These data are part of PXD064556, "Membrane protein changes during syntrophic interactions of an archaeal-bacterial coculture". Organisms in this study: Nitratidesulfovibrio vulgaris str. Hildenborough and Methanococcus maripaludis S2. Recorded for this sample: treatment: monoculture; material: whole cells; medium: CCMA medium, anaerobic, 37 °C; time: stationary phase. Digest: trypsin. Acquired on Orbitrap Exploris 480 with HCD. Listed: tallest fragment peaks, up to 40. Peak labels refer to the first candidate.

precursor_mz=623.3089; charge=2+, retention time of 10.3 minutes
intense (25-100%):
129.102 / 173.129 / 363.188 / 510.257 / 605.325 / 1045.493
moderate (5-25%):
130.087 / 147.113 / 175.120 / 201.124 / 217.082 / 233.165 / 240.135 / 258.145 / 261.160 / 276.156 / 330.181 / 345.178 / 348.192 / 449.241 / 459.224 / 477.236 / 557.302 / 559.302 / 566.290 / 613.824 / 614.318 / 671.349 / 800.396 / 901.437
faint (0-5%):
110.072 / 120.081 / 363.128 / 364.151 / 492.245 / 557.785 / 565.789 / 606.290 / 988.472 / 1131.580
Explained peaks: {"173.129": "a2", "175.120": "y1", "201.124": "b2", "240.135": "b3-18", "258.145": "b3", "345.178": "b4", "557.302": "y5", "671.349": "y6", "800.396": "y7", "901.437": "y8", "988.472": "y9", "1045.493": "y10"}
Assignment: TVGSTENPDVAR [confident, 99%]
Precursor mass error: +2.9 ppm | Cleavages seen: 7 of 11 | Protein match: Acetolactate synthase small subunit (ilvN, Q6LZH7) | Species: Methanococcus maripaludis | Order not fixed by the main ion series: T1-V2, P8-A11